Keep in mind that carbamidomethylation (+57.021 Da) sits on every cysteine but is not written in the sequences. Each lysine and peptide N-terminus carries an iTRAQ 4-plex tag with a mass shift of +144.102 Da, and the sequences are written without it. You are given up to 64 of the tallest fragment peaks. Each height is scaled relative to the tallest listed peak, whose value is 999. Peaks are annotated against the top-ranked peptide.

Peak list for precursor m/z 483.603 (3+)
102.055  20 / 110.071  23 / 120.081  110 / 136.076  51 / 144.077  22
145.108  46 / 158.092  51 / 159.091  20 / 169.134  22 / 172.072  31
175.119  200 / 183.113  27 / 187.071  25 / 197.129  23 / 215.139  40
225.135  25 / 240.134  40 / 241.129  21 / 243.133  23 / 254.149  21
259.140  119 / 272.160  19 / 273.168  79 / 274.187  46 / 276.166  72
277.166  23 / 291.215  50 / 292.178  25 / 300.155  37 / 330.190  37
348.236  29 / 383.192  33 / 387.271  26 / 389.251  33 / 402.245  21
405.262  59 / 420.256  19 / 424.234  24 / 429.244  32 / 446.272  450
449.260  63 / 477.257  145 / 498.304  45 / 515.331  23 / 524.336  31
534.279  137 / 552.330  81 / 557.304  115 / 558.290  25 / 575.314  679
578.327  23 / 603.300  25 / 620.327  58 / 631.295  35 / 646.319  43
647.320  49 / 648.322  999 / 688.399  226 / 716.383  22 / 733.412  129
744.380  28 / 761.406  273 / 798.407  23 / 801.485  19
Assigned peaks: y1 +R at 175.119, y2 +T at 276.166, y3 +L at 389.251, y4 +G at 446.272, y5 +E at 575.314, y6 +L at 688.399, y7 +L at 801.485, b1 +Q at 273.168, b2 +G at 330.190, b3 +F at 477.257, b4 +G at 534.279, b5 +N at 648.322, b6 +L at 761.406, y1-NH3 at 158.092, y2-NH3 at 259.140, y4-NH3 at 429.244, y5-H2O at 557.304, y5-NH3 at 558.290, b5-NH3 at 631.295, b6-NH3 at 744.380, a3 at 449.260, a5 at 620.327, a6 at 733.412, internal GN-CO at 144.077, internal GN at 172.072, internal EG at 187.071, internal LT-H2O at 197.129, internal LT at 215.139, internal LE at 243.133, internal GLT-H2O at 254.149, internal GLT at 272.160, internal LEG at 300.155, imm. E at 102.055, imm. F at 120.081, intact tag at 145.108
Best match: QGFGNLLEGLTR (99%)
Modifications: only the fixed ones | Theoretical neutral mass: 1447.7905 Da | Backbone bonds with an ion: 11 of 11 | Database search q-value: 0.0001 | Source protein: Sperm surface protein Sp17 (Spa17, Q62252) | Residues: 14-25 | Organism: Mus musculus | Observed mass: 1447.787 Da | Cleavage: one end was not made by the enzyme | Residues whose order the peaks leave open: none

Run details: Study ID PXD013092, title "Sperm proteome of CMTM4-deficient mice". Sample source (organism): Mus musculus. The digesting enzyme was trypsin. The mass spectrometer used for acquisition was Q Exactive.